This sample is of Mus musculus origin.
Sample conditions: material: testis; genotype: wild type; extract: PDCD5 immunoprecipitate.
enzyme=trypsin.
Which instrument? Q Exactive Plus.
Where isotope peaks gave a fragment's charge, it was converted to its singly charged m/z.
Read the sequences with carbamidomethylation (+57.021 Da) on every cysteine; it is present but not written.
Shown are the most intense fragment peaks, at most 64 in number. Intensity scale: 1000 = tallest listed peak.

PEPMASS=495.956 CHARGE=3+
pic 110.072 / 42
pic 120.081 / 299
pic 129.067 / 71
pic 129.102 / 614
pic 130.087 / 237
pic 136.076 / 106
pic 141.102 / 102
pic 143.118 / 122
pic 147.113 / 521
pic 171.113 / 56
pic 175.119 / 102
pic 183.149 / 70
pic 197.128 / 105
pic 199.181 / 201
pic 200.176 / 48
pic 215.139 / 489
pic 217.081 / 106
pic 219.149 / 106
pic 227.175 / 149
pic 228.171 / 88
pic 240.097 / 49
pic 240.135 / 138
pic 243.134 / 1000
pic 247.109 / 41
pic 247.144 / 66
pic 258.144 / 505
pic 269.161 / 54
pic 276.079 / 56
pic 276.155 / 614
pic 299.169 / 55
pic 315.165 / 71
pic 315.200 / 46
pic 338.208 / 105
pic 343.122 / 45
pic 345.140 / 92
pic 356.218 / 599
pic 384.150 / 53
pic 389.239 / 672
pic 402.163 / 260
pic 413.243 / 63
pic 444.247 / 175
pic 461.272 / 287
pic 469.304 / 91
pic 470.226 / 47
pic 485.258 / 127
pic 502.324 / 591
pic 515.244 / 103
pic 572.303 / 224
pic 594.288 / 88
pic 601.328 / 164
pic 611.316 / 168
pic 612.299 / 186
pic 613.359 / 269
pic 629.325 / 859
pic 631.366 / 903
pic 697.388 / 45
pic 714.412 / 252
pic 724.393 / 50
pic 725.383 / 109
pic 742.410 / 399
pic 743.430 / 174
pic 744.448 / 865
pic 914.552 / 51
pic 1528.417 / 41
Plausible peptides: {"KVSEQGLIEILEK": "99%"}
PTMs: none | Explained intensity: 85% | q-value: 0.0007 | Protein's organism: Mus musculus | Measured neutral mass: 1484.846 Da | Order not fixed by the main ion series: K1-V2
Peak annotations: 129.102 y1-H2O, 130.087 y1-NH3, 143.118 int. GL-CO, 147.113 y1, 171.113 int. GL, 199.181 int. LI-CO, 200.176 a2, 215.139 int. IE-CO, 217.081 int. SE, 227.175 int. LI, 228.171 b2, 243.134 int. IE, 258.144 y2-H2O, 276.155 y2, 299.169 int. QGL, 315.165 b6(2+), 315.200 b3, 338.208 int. LIE-H2O, 345.140 int. SEQ, 356.218 int. LIE, 389.239 y3, 402.163 int. SEQG, 444.247 b4, 469.304 int. LIEI, 485.258 int. EILE, 502.324 y4, 572.303 b5, 601.328 a6, 611.316 b6-H2O, 612.299 b6-NH3, 613.359 y5-H2O, 629.325 b6, 631.366 y5, 714.412 a7, 724.393 b7-H2O, 725.383 b7-NH3, 742.410 b7, 743.430 prec(2+), 744.448 y6, 914.552 y8